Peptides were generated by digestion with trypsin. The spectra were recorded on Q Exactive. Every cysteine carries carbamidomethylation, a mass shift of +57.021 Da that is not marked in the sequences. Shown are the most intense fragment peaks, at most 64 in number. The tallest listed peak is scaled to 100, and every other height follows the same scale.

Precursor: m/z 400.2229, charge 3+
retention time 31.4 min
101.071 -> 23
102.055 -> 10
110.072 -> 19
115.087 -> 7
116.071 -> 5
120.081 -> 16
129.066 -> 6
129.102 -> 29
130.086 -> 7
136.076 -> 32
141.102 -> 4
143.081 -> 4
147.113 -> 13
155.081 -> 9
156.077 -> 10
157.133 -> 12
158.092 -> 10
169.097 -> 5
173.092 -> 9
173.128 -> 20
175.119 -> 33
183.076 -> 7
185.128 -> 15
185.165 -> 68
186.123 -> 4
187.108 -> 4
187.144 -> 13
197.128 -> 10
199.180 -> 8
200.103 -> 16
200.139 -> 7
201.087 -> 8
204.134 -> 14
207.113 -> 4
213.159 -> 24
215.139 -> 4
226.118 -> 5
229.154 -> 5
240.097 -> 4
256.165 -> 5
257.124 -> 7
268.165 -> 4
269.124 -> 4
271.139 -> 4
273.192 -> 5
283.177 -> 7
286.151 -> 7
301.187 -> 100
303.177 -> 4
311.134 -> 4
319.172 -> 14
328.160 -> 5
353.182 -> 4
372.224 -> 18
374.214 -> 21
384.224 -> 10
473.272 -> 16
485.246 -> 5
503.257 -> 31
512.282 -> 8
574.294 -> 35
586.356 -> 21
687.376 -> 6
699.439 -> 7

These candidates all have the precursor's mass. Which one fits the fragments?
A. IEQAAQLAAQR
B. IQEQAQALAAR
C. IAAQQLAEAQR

C
Matched b and y ion counts: 3 for A, 1 for B and 10 for C.

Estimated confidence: 99%
Fragment matches: {"imm Q": 101.07, "imm E": 102.06, "a2": 157.13, "y1-NH3": 158.09, "y1": 175.12, "b2": 185.13, "b3": 256.17, "int. AAQ": 271.14, "y2-NH3": 286.15, "y2": 303.18, "int. AQQ": 328.16, "y3": 374.21, "b4": 384.22, "y4-H2O": 485.25, "y4": 503.26, "b5": 512.28, "y5": 574.29, "y6": 687.38}
Apparently also in the isolation window: VLITAPGK (2+), giving y1 147.11, y2 204.13, b2 213.16, y3 301.19, y4 372.22, y5 473.27, y6 586.36, y7 699.44